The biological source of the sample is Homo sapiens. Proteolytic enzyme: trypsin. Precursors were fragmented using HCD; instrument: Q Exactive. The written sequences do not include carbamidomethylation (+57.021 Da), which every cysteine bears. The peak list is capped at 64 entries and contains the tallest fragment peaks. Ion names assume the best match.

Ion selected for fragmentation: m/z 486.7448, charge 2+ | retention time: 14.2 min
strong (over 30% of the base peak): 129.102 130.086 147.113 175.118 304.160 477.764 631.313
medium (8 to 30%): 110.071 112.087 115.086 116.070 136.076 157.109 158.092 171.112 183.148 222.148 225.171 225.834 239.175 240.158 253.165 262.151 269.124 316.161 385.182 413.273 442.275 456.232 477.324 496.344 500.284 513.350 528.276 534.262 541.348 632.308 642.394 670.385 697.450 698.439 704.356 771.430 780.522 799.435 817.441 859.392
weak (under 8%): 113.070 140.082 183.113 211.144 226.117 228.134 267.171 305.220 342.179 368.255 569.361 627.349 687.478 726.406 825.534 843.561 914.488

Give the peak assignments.
112.09 → imm(R-NH3)
157.11 → y1-H2O
158.09 → y1-NH3
171.11 → b2
175.12 → y1
228.13 → b3
262.15 → y2
316.16 → y6++
342.18 → b4
534.26 → y5
631.31 → y6
859.39 → y9

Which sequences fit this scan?
- LGGNPGTNSR [99%]

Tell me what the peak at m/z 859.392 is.
You are looking at y9 at m/z 859.392, which corresponds to the last 9 residues (GGNPGTNSR), charge 1+.

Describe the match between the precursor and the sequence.
The theoretical m/z is 486.7465, which gives an error of -3.5 ppm.

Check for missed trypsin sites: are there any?
Zero.

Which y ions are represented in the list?
y1, y2, y5, y6 and y9.